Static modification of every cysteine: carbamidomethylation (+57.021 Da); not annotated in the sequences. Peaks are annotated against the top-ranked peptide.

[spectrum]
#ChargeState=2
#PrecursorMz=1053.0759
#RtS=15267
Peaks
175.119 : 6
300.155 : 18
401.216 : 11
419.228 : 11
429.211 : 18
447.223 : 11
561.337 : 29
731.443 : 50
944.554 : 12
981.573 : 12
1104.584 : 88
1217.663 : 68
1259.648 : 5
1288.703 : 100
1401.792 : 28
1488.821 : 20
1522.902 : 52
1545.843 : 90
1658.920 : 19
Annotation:
175.119 → y_1
300.155 → b_3
419.228 → a_4
429.211 → b_4-H2O
447.223 → b_4
561.337 → y_5
731.443 → y_7
944.554 → y_9
1104.584 → y_10
1217.663 → y_11
1288.703 → y_12
1401.792 → y_13
1488.821 → y_14
1545.843 → y_15
1658.920 → y_16
Interpretation: ELGFLGSLAICNVGISSLVR
Conf.: secure
Mods: only the fixed ones | Theoretical neutral mass: 2104.1351 Da | Precursor error: +1.0 ppm | Share of listed intensity explained: 88% | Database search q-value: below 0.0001 | Observed mass: 2104.137 Da | Order taken from the database: E1-G3, N12-V13, G14-I15, S16-V19

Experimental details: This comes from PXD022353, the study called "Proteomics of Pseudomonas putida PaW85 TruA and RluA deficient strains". Source species: Pseudomonas putida KT2440. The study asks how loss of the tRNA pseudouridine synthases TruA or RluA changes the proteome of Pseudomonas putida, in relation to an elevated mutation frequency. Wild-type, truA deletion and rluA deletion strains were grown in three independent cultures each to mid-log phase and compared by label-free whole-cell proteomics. Experimental condition: strain: PaW85 (KT2440 isogenic); material: whole cells; genotype: wild type; medium: M9 glucose + casamino acids; time: mid-log phase. The digest was prepared with trypsin. Note that the instrument was LTQ Orbitrap XL.